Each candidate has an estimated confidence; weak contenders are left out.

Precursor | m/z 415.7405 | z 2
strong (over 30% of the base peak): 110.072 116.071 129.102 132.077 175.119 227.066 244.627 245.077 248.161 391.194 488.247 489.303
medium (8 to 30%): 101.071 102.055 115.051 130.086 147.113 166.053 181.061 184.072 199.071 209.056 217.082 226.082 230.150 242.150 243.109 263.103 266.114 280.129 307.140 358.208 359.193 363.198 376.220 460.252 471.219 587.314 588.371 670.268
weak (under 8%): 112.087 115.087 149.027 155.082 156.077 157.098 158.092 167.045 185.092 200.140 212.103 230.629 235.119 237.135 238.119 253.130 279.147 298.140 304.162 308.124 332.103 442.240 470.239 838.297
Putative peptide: NQVLQTK
Assignment confidence: very high
Elemental formula: C35H63N11O12; Mass error: +0.8 ppm; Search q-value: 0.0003
Identified fragments: {"y1+": 147.113, "y2+": 248.161, "y3+": 376.220, "y4+": 489.303, "y5+": 588.371, "b2+": 243.109, "y1-H2O+": 129.102, "y1-NH3+": 130.086, "y2-H2O+": 230.150, "y3-H2O+": 358.208, "y3-NH3+": 359.193, "b2-NH3+": 226.082, "imm. Q": 101.071}

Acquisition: Organism of origin: Rattus norvegicus. The sample: method: nanoLC-MS/MS, data-dependent acquisition, label-free. Proteins were digested with trypsin.